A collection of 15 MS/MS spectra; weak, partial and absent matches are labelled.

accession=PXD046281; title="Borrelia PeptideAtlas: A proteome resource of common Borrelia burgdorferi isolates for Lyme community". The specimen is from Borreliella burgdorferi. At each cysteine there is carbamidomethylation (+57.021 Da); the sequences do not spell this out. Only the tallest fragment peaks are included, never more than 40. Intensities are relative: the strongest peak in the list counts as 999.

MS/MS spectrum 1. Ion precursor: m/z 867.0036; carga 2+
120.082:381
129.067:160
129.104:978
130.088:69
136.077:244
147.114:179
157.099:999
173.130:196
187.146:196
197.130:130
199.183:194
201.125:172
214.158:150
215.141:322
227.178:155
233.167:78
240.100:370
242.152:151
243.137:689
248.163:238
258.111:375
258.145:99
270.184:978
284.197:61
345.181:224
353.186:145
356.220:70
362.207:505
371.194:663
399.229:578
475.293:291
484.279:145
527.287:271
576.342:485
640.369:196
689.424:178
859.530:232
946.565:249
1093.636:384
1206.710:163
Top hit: [Acetyl]-ILEQ[Deamidated]IFSGLLTLNTK
How sure: 80%
Not ruled out: [Acetyl]-ILEQIFSGLLTLNTK selected as M+1, 10%
The 1 Da shift has two readings: isotope or deamidation.
Precursor neutral mass: 1731.993 Da
Labelled peaks for the leading candidate: {"immonium F": 120.082, "y1-H2O": 129.104, "y1-NH3": 130.088, "y1": 147.114, "y2": 248.163, "int(SGL)": 258.145, "int(GLL)": 284.197, "y3-NH3": 345.181, "y3": 362.207, "y4": 475.293, "y5": 576.342, "b5": 640.369, "y6": 689.424, "y8": 859.530, "y9": 946.565, "y10": 1093.636, "y11": 1206.710}

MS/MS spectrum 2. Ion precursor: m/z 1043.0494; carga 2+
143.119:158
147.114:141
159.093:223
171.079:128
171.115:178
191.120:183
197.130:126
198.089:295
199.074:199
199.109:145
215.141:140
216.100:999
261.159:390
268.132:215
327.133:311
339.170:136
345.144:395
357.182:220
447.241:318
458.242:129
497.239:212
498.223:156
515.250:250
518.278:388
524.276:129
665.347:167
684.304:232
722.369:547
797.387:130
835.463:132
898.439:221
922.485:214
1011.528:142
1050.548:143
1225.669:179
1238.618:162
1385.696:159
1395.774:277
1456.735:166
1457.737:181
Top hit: no peptide assigned
Precursor neutral mass: 2084.084 Da

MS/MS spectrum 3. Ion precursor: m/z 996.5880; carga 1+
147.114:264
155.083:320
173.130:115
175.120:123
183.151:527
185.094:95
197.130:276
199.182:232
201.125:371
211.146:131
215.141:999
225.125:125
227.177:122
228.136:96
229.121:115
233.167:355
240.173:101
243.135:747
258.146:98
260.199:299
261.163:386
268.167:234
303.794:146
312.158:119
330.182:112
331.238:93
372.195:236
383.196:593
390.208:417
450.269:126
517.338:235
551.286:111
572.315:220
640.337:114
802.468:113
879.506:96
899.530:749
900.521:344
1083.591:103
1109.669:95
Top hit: GPIN[Deamidated]PISGIK
How sure: 95%
Not ruled out: none in contention
PTMs: deamidation on N4
Error: +15.6 ppm
Share of listed intensity explained: 21%
Precursor neutral mass: 995.581 Da
Labelled peaks: {"y1": 147.114, "b2": 155.083, "a3": 240.173, "int(ISG)": 258.146, "y2": 260.199, "b3": 268.167, "b4": 383.196, "y5": 517.338}

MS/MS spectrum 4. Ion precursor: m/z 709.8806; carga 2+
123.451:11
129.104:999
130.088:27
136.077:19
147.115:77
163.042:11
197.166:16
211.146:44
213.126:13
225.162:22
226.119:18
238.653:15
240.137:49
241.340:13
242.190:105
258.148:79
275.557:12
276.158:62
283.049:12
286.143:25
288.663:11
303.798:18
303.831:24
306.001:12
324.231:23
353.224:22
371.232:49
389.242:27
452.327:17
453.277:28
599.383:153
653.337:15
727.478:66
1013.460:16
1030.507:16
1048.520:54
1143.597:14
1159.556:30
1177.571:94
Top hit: none found
Precursor neutral mass: 1417.747 Da

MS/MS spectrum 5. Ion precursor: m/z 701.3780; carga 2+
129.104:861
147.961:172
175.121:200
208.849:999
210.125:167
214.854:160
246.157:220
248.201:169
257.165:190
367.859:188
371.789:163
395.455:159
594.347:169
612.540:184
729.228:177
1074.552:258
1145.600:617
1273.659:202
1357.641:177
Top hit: no confident match
Precursor neutral mass: 1400.741 Da

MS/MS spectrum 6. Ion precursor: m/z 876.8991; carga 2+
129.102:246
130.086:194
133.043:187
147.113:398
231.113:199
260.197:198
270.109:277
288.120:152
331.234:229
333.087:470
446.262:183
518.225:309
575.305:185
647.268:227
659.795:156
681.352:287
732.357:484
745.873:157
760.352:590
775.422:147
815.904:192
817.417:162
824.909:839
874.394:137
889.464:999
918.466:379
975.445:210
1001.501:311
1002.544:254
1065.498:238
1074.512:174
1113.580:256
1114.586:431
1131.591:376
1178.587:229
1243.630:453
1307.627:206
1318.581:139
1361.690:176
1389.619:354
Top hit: no reliable match
Precursor neutral mass: 1751.784 Da

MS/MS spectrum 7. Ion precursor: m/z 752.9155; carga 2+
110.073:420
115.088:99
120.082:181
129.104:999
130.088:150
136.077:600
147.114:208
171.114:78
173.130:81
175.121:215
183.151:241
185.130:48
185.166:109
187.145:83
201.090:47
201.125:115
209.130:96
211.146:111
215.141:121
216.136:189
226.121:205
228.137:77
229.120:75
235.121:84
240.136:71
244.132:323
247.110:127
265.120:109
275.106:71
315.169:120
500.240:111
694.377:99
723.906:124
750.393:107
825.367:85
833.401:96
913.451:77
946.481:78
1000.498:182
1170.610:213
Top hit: no reliable match
Precursor neutral mass: 1503.816 Da

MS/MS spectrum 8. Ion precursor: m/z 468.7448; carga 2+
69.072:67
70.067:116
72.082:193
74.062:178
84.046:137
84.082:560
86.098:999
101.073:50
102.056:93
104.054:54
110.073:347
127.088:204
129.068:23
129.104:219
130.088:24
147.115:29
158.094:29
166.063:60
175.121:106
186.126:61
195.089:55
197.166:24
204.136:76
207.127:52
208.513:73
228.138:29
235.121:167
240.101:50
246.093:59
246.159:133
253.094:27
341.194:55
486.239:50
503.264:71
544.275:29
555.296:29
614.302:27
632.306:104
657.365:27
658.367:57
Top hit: not identified
Precursor neutral mass: 935.475 Da

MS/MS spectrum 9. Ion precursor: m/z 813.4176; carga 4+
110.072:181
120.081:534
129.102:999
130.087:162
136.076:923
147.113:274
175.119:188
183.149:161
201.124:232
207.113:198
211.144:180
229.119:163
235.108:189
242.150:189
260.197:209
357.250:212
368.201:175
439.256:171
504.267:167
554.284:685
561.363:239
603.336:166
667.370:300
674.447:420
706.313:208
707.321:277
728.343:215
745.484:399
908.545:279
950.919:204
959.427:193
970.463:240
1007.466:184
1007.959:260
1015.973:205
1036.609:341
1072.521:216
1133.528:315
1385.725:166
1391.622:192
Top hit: no reliable match
Precursor neutral mass: 3249.641 Da

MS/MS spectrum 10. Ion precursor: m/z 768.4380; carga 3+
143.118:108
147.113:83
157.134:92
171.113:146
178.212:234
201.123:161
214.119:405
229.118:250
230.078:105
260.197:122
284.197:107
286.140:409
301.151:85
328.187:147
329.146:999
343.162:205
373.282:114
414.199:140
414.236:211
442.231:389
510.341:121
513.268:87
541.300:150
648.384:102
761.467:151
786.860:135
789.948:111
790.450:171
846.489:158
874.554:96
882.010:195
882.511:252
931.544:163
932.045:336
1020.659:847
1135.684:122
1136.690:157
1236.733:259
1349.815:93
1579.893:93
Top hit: [Acetyl]-GIDIVAINDLTDPKTLAHLLK selected as M+1
How sure: 98%
Not ruled out: none in contention
PTMs: acetylation on the N-terminus
Share of listed intensity explained: 53%
Precursor neutral mass: 2302.292 Da (M+1 peak)
Labelled peaks: {"y1": 147.113, "y2": 260.197, "int(IVA)": 284.197, "int(DIV)": 328.187, "int(IND)": 343.162, "y3": 373.282, "int(AIND)": 414.199, "int(TDPK)": 442.231, "y4": 510.341, "int(PKTLAH)": 648.384, "y14++": 789.948, "y14++ isotope": 790.450, "y15++": 846.489, "y16++": 882.010, "y16++ isotope": 882.511, "y17++": 931.544, "y17++ isotope": 932.045, "y9": 1020.659, "y10": 1135.684, "y10 isotope": 1136.690, "y11": 1236.733, "y12": 1349.815}

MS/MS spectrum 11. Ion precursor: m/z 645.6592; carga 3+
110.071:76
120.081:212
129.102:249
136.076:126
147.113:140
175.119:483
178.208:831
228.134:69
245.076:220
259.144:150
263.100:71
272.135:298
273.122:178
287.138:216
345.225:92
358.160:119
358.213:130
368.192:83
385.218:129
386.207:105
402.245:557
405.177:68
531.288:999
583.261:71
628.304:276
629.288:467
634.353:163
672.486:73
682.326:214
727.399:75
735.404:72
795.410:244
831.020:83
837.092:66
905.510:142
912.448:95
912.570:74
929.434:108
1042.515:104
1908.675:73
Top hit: no peptide assigned
Precursor neutral mass: 1933.956 Da

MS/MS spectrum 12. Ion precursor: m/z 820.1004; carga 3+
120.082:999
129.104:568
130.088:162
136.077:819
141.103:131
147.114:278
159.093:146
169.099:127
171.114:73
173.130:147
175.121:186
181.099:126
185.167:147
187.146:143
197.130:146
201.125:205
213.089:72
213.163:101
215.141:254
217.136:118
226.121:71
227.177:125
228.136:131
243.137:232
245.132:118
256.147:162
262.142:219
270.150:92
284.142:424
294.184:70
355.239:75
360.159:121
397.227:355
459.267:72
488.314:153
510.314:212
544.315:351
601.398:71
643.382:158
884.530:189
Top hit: no confident match
Precursor neutral mass: 2457.279 Da

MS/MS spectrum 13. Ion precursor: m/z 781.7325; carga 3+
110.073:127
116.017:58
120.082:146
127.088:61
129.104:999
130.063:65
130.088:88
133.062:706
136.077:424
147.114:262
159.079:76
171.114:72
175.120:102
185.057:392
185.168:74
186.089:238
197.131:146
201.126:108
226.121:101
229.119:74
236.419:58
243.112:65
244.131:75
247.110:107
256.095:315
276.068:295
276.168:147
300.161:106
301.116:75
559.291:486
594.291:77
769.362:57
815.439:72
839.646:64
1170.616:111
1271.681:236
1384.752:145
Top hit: no reliable match
Precursor neutral mass: 2342.176 Da

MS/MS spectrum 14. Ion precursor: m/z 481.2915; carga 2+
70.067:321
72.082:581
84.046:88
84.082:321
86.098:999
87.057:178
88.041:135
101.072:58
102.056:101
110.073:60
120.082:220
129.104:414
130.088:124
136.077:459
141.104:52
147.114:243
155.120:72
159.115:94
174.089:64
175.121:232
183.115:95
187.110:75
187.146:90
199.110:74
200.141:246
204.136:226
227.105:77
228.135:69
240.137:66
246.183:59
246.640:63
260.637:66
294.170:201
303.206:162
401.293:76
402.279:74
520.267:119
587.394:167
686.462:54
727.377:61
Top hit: unknown
Precursor neutral mass: 960.568 Da

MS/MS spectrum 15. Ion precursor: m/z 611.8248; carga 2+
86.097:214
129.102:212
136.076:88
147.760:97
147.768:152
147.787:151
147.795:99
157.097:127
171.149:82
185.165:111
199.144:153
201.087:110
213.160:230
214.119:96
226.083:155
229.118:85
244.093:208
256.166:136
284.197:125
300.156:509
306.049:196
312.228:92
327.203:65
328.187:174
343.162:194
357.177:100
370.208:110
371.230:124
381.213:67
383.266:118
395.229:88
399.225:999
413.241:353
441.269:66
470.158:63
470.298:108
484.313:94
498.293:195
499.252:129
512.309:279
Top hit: not identified
Precursor neutral mass: 1221.635 Da